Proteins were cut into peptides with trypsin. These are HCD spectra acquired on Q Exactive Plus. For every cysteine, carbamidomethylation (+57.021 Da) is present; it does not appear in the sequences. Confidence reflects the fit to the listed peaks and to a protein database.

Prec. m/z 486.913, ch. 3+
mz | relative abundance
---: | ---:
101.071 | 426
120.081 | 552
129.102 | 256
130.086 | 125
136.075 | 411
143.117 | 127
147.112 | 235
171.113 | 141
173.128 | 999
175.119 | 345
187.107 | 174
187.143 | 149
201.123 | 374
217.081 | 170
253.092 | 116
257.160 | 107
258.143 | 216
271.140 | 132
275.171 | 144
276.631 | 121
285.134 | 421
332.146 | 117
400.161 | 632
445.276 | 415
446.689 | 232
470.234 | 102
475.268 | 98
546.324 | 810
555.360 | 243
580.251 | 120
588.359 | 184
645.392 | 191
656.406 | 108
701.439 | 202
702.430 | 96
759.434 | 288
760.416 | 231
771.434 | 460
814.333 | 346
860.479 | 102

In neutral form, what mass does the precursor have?
The value is 1457.717 Da, the product of (m/z − 1.00728) and 3.

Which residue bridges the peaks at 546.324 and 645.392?
The step is 99.068; valine (V) has residue mass 99.068 and matches it.

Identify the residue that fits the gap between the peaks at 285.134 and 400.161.
The spacing comes out at 115.027. That corresponds to aspartate (D), residue mass 115.027.

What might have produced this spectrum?
FHDPTTDVTGLQK (99%)

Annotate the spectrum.
y1: 147.112
y2: 275.171
y4: 445.276
y5: 546.324
y6: 645.392
y7: 760.416
b2: 285.134
b3: 400.161
b7: 814.333
y1-H2O: 129.102
y1-NH3: 130.086
y2-H2O: 257.160
y2-NH3: 258.143
b5-H2O: 580.251
int. GL-CO: 143.117
int. GL: 171.113
int. VT-CO: 173.128
int. VT: 201.123
int. TD: 217.081
int. HD: 253.092
immonium Q: 101.071
immonium F: 120.081

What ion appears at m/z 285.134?
Assignment for m/z 285.134: b2, i.e. the first 2 residues (FH), charge 1+.

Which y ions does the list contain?
y1, y2, y4, y5, y6 and y7.

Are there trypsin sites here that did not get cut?
Count: 0.

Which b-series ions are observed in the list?
b2, b3 and b7.